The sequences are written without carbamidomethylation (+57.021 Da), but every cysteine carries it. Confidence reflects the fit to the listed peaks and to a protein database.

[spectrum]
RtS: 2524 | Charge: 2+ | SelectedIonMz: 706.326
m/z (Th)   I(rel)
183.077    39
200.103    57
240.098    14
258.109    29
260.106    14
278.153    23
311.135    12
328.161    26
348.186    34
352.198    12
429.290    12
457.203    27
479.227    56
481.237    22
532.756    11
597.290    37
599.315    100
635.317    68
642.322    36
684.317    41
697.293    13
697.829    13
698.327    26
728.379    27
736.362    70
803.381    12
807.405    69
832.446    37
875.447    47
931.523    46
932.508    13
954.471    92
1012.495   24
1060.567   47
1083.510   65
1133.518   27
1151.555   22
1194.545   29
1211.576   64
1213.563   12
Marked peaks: y9 = 954.471; y7 = 736.362; y8 = 807.405; y6 = 635.317; y10 = 1083.510; y11 = 1211.576; b2 = 200.103; y4 = 479.227; b2-NH3 = 183.077; y11-H2O²⁺ = 597.290; y3 = 348.186; y11-NH3 = 1194.545; internal-QE = 258.109; b4 = 457.203; b3 = 328.161; internal-QE-H2O = 240.098; b3-NH3 = 311.135
Hits:
1. AQQEFATGVMSNK via the M+1 peak	high, 90%
Calculated mass: 1409.6609 Da; Species: Homo sapiens; Observed mass: 1410.637 Da (M+1 peak); Order not fixed by the main ion series: A1-Q2, G8-V9, S11-K13

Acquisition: Sample from Homo sapiens. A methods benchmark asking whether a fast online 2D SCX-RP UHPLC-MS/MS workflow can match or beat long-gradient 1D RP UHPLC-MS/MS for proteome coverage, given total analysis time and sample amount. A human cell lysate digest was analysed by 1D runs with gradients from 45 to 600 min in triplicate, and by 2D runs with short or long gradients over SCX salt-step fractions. The sample: material: cell lysate tryptic digest; method: 1D RP UHPLC-MS/MS, 90 min gradient. The enzyme used for digestion was trypsin. Spectra were acquired by HCD fragmentation.